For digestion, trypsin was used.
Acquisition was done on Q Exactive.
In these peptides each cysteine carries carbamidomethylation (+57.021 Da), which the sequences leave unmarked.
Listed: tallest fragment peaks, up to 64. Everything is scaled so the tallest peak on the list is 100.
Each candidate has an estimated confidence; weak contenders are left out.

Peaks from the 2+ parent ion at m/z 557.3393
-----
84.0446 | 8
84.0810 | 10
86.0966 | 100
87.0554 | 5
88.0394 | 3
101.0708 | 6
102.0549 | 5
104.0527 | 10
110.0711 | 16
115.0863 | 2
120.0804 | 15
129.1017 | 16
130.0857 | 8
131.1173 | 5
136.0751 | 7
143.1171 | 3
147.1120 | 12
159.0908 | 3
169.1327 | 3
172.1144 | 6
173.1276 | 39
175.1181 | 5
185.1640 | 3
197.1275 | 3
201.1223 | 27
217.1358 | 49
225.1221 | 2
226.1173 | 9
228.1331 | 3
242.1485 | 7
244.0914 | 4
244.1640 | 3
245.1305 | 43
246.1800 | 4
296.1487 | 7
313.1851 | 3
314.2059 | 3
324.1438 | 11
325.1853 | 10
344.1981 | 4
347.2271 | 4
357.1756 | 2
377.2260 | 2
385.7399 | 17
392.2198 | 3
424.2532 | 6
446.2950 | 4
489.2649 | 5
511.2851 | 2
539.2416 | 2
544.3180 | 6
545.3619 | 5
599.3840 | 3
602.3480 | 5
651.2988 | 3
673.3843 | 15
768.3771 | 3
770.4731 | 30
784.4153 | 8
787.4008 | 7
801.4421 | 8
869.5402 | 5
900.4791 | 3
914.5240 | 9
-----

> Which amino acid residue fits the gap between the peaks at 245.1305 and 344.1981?
That is a gap of 99.0676, so it matches valine (V) (residue mass 99.0684).

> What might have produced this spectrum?
MLVPQVVSLK
Estimated probability: 0.99

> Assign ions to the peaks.
- immonium Q-NH3, 84.0446
- immonium K-NH3, 84.0810
- immonium L/I, 86.0966
- immonium Q, 101.0708
- immonium M, 104.0527
- y1-H2O, 129.1017
- y1-NH3, 130.0857
- y1, 147.1120
- internal-VP-CO, 169.1327
- internal-SL-CO, 173.1276
- internal-VP, 197.1275
- internal-SL, 201.1223
- a2, 217.1358
- internal-PQ, 226.1173
- internal-QV, 228.1331
- b2, 245.1305
- internal-VPQ, 325.1853
- b3, 344.1981
- y3, 347.2271
- y7-NH3++, 377.2260
- y7++, 385.7399
- internal-VPQV, 424.2532
- y4, 446.2950
- internal-PQVVS, 511.2851
- y5, 545.3619
- y7, 770.4731
- y8, 869.5402
Looks chimeric with: HWPFTVINEGSRPK (3+), giving y2 244.1640, b2 324.1438, y5 544.3180, b6 768.3771, y7 787.4008, y8 900.4791